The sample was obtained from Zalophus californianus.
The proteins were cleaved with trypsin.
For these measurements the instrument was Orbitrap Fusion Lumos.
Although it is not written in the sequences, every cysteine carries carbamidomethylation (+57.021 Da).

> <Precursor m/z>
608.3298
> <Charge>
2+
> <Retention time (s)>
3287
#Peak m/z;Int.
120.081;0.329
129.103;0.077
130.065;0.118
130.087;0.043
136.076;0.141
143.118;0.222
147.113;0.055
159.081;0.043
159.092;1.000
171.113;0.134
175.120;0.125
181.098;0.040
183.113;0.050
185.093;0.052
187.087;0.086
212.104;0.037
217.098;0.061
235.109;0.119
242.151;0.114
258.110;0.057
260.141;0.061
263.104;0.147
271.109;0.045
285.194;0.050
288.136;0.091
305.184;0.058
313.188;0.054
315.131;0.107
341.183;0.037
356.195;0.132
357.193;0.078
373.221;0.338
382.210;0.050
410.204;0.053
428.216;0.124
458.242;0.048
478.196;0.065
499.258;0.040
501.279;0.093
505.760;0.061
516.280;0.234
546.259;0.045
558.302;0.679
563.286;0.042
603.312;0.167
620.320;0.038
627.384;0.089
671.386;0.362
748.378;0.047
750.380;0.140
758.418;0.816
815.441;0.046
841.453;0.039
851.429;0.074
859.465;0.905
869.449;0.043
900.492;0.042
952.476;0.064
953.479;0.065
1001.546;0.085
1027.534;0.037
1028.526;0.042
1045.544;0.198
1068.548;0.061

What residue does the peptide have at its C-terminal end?
R, arginine.

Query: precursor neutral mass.
Neutral mass = 2 × (m/z − 1.00728) = 1214.645 Da.

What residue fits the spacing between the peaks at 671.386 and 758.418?
The distance between the peaks is 87.032, which fits the residue mass of serine (S), 87.032.

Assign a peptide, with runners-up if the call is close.
GLWTSLGQPTR (prob. 99%)

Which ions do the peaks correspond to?
a2 = 143.12, immonium W = 159.09, b2 = 171.11, y1 = 175.12, internal WT-CO = 260.14, internal WT = 288.14, y3-NH3 = 356.20, b3 = 357.19, y3 = 373.22, b4 = 458.24, y4 = 501.28, y5 = 558.30, y6 = 671.39, y7 = 758.42, y8-H2O = 841.45, y8 = 859.47, y9-H2O = 1027.53, y9-NH3 = 1028.53, y9 = 1045.54

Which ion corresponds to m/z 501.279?
The peak at m/z 501.279 is assigned to y4, which represents the last 4 residues (QPTR), charge 1+.

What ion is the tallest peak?
It is immonium W at m/z 159.092: the immonium ion of tryptophan.

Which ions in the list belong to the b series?
b2, b3 and b4.

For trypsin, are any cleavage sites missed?
No missed sites.